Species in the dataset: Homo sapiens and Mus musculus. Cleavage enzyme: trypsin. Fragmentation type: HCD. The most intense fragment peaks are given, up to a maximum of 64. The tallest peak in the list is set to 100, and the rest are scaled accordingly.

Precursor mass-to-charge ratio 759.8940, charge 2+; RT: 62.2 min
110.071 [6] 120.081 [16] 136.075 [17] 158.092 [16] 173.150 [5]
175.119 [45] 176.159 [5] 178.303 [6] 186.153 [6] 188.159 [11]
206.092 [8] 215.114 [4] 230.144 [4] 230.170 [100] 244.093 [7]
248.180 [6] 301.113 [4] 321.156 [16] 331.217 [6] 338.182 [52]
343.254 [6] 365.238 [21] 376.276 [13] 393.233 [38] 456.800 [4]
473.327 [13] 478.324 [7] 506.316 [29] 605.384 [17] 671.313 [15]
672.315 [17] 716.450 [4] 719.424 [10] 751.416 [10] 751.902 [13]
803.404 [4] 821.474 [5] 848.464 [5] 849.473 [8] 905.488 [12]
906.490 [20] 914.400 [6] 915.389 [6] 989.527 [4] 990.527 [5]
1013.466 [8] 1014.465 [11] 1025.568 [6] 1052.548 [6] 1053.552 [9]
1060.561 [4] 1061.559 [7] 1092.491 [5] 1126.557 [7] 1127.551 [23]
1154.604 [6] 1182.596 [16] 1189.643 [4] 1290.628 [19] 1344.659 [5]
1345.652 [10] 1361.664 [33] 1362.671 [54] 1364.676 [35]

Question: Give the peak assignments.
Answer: 120.081: imm. F, 136.075: imm. Y, 158.092: y1-NH3, 175.119: y1, 230.170: tag ion, 301.113: NEG internal, 321.156: y2-NH3, 338.182: y2, 365.238: a1, 393.233: b1, 478.324: a2, 506.316: b2, 605.384: b3, 671.313: y5, 719.424: b4, 848.464: b5, 905.488: b6, 914.400: y7, 1013.466: y8, 1052.548: b7, 1126.557: y9, 1344.659: b9

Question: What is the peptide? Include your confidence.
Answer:
1. (tmt)-YLVNEGFEYR - 99%

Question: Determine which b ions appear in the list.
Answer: b1, b2, b3, b4, b5, b6, b7 and b9.

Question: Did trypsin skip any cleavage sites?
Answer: Zero.

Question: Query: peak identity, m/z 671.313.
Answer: The peak at m/z 671.313 is the ion y5, which here means the last 5 residues (GFEYR), charge 1+.